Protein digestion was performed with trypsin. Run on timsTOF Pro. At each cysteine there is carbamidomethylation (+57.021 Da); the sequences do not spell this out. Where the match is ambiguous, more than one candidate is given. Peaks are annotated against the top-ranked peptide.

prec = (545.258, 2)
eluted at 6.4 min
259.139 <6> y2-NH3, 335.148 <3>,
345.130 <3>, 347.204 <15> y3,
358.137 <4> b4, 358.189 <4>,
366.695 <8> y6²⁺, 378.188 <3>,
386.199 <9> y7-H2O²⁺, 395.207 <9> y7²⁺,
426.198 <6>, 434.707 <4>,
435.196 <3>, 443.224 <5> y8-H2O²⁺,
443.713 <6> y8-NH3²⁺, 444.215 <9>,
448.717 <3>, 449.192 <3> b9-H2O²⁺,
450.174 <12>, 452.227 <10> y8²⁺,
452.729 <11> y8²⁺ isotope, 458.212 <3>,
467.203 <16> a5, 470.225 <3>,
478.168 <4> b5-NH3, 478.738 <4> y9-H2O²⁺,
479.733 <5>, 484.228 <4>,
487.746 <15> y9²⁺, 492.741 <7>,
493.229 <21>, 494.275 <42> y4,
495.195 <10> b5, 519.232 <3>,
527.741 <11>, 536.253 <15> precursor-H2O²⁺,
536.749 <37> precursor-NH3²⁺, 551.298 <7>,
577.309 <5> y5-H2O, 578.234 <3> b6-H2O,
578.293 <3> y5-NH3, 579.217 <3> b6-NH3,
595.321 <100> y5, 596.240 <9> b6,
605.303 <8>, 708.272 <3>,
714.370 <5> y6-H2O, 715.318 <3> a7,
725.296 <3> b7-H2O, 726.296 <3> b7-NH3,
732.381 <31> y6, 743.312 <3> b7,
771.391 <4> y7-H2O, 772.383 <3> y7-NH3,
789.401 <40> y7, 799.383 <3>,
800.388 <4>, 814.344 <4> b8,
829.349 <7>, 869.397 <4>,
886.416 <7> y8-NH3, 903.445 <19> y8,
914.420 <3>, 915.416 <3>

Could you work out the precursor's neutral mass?
1088.501 Da; that is (m/z − 1.00728) times 2.

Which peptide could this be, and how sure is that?
1. DANGHTFATR (prob. 99%)

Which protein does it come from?
40S ribosomal protein S4 (EDS130_LOCUS2828, A0A813Q3K1, Adineta ricciae), residues 194 to 203 (shared; other genes: 3).

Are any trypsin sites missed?
No missed cleavages.

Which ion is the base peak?
The m/z 595.321 peak is y5, meaning the last 5 residues (TFATR), charge 1+.